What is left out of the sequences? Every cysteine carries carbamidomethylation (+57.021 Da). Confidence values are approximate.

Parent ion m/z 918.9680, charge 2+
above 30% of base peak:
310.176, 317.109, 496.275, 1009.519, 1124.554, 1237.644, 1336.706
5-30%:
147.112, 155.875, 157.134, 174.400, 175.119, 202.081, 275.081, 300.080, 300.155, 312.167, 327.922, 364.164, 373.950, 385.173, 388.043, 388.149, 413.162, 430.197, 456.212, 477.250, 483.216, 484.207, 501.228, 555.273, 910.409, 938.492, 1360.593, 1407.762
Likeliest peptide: SNDLAVLDASNQISVYK - 0.99
PTMs: none
Precursor error: -2.8 ppm
From protein: Elongator complex protein 1 (ELP1, O95163)
Location: 436-452
Observed mass: 1835.921 Da
Order taken from the database: S1-N2, S10-I13, S14-V15
Matched peaks: 147.112 y1; 202.081 b2; 300.080 b3-NH3; 300.155 int(DLA); 310.176 y2; 317.109 b3; 413.162 b4-NH3; 430.197 b4; 483.216 b5-H2O; 484.207 b5-NH3; 496.275 y4; 501.228 b5; 938.492 y8; 1009.519 y9; 1124.554 y10; 1237.644 y11; 1336.706 y12

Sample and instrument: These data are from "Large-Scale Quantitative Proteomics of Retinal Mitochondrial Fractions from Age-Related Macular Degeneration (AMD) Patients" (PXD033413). The sample comes from Homo sapiens. Conditions of this sample: material: retinal pigment epithelium, organelle-enriched fraction; clinical group: no AMD (Minnesota Grading System stage 1). Digestion protease: trypsin. Instrument of acquisition: Orbitrap Fusion Lumos.